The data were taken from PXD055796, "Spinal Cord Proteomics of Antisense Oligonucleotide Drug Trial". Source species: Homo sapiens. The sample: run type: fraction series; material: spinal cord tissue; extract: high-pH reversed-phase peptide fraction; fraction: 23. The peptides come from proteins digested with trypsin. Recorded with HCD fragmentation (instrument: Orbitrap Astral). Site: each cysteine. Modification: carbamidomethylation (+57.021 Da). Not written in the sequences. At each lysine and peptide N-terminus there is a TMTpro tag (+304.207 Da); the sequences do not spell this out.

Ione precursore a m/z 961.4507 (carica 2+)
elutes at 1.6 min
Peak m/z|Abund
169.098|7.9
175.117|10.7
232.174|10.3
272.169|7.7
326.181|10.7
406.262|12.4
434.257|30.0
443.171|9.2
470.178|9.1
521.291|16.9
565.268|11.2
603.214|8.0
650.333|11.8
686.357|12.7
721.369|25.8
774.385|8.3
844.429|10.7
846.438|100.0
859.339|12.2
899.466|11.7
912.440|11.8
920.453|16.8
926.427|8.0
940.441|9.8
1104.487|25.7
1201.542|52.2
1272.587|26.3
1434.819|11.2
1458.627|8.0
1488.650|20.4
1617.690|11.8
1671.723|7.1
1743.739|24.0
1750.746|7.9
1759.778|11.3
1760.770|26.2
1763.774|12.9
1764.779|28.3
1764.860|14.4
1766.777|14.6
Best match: ESEAPGGGCSSGGAAPAR
P(correct): 0.90
Also possible: -
Mods: only the fixed ones | Molecular formula: C70[13C]7H125N23[15N]2O30S | Theoretical neutral mass: 1920.8920 Da | Mass error: -2.7 ppm | Protein's organism: Homo sapiens
Peak annotations:
ion	m/z
y14	1201.542
b1	434.257
y15	1272.587
b4	721.369
y13	1104.487
y17	1488.650
b2	521.291
y8	686.357
a1	406.262
b3	650.333
y3-NH3	326.181
y1	175.117